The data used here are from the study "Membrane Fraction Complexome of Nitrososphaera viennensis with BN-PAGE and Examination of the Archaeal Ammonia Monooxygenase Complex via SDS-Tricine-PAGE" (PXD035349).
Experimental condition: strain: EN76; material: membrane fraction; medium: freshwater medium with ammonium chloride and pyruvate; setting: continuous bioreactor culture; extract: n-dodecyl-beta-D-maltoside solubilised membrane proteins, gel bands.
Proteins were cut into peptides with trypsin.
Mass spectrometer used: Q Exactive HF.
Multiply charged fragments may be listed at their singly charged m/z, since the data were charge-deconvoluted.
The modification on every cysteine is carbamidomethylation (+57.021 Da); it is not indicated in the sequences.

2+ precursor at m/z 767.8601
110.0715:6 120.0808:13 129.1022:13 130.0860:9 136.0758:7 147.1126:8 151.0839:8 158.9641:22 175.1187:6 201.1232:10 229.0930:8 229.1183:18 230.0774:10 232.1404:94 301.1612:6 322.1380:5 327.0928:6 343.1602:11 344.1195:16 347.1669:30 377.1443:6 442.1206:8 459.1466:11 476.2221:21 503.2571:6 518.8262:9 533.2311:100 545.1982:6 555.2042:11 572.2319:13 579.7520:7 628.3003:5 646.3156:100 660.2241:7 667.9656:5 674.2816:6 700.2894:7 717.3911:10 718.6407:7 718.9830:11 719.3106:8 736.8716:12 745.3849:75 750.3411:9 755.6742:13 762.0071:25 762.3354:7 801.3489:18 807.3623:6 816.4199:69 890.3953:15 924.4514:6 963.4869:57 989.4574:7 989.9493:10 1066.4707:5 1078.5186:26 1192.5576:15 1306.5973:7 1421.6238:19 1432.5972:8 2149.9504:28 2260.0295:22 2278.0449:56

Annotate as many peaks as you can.
  175.1187 y(1) +R
  232.1404 y(2) +G
  347.1669 y(3) +N(deam)
  533.2311 y(5) +GE
  646.3156 y(6) +I
  745.3849 y(7) +V
  816.4199 y(8) +A
  963.4869 y(9) +F
  1078.5186 y(10) +D
  1192.5576 y(11) +N
  1306.5973 y(12) +N
  1421.6238 y(13) +D
  229.1183 b(2) +ID
  343.1602 b(3) +N
  572.2319 b(5) +ND
  628.3003 y(6)-18
  555.2042 b(5)-17
  201.1232 a(2)
  229.0930 NN internal
  230.0774 DN internal
  344.1195 DNN internal
  377.1443 NDF internal
  459.1466 DNND internal
  120.0808 immonium F

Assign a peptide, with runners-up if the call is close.
IDNNDFAVIGEN(deam)GR (almost certain)

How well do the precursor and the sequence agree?
Since the calculated m/z is 767.8603, the error works out to -0.2 ppm.

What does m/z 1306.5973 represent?
m/z: 1306.5973 | Ion: y(12) | Description: the last 12 residues (NNDFAVIGENGR), charge 1+

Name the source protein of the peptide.
Copper resistance protein CopC/CopD (NVIE_014300, A0A060HK45), residues 80 to 93.

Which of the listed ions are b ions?
b2, b3 and b5.